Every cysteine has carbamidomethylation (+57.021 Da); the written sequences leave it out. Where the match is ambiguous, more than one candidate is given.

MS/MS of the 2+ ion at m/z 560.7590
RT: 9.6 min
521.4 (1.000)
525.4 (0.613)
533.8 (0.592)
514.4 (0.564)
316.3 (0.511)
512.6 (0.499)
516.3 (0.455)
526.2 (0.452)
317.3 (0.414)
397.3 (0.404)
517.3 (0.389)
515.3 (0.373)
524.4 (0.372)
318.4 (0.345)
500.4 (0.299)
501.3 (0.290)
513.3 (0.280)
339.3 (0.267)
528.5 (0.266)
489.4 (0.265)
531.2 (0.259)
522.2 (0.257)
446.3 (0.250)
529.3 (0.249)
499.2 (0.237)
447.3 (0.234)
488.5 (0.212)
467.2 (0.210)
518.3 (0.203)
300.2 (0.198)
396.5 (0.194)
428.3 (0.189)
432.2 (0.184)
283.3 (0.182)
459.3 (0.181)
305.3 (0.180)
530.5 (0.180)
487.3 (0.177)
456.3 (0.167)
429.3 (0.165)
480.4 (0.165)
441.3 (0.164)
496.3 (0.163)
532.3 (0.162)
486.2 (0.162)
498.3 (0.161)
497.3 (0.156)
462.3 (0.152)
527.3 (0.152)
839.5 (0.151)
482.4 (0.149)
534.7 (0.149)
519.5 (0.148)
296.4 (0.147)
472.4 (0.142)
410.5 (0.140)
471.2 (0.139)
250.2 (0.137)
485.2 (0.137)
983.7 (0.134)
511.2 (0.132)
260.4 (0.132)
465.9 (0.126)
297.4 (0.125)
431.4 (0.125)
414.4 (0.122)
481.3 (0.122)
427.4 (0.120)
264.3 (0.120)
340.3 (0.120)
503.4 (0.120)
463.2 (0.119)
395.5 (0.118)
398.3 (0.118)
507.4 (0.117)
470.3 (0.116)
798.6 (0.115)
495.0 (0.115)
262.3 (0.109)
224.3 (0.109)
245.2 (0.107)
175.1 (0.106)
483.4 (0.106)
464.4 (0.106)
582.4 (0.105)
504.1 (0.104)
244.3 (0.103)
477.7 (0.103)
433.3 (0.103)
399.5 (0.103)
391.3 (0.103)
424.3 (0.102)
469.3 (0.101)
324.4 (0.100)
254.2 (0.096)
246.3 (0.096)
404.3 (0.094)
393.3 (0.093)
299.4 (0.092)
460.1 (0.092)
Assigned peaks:
y4 582.4
Possible identities:
1. HGQSEWNEK(+6) (40%)
Precursor neutral mass: 1119.503 Da

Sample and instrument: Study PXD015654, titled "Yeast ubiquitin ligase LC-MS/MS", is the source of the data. Origin (species): Saccharomyces cerevisiae. Sample conditions: material: cells; medium: synthetic complete medium (SILAC light/heavy); time: early logarithmic phase. Digested with trypsin. Fragmentation: CID; instrument: LTQ Orbitrap Velos. Fragment m/z values are accurate only to about 0.5.